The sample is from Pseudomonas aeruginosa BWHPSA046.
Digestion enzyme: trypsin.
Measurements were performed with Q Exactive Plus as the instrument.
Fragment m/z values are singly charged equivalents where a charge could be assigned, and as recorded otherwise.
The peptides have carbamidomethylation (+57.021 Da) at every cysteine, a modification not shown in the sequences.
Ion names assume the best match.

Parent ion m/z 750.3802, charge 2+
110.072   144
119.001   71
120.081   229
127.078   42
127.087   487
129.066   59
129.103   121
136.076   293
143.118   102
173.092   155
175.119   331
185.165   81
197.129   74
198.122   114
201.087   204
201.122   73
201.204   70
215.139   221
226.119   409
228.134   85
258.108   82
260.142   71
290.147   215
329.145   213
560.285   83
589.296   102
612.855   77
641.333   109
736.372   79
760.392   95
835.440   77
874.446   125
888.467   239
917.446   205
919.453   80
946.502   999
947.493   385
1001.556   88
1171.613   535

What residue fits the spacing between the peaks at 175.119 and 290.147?
Observed 115.028, residue mass 115.027, matched to aspartate (D).

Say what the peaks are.
120.08 -> Imm-F, 173.09 -> a2+, 175.12 -> y1+, 198.12 -> int(QP-CO), 201.09 -> b2+, 226.12 -> int(QP), 258.11 -> int(EQ), 290.15 -> y2+, 329.15 -> b3+, 589.30 -> y5+, 641.33 -> y11-H2O++, 736.37 -> y6+, 946.50 -> y8+, 1171.61 -> y10+

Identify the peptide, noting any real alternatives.
AEQPQPLFLADDR
Posterior probability: 0.99

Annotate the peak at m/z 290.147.
At m/z 290.147: y2+, corresponding to the last 2 residues (DR), charge 1+.